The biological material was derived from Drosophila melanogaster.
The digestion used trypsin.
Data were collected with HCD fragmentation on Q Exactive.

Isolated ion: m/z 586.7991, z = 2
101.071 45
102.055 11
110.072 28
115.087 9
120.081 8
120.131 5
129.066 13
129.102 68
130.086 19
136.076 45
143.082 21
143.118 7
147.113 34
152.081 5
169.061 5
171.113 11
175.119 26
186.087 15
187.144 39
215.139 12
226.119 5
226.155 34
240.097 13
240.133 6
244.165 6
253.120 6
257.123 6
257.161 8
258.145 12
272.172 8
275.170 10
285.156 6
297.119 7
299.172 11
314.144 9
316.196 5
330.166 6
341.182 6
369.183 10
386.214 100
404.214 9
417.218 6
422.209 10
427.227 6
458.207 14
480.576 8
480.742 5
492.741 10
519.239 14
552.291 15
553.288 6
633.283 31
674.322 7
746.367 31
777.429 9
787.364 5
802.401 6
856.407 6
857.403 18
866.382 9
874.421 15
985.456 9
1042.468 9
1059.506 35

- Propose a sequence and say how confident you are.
  IGQQLNDEQK [99%]

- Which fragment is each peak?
  147.113 [y1], 275.170 [y2], 404.214 [y3], 519.239 [y4], 633.283 [y5], 746.367 [y6], 874.421 [y7], 1059.506 [y9], 171.113 [b2], 299.172 [b3], 427.227 [b4], 129.102 [y1-H2O], 130.086 [y1-NH3], 257.161 [y2-H2O], 258.145 [y2-NH3], 856.407 [y7-H2O], 857.403 [y7-NH3], 985.456 [y8-NH3], 492.741 [y8-H2O^2+], 143.118 [a2], 314.144 [internal GQQ], 101.071 [Q immonium], 102.055 [E immonium]

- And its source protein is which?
  Leucine-rich PPR motif-containing protein, mitochondrial (bsf, Q9VJ86), residues 1159 to 1168.

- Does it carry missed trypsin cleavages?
  No missed sites.

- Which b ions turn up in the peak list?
  b2, b3 and b4.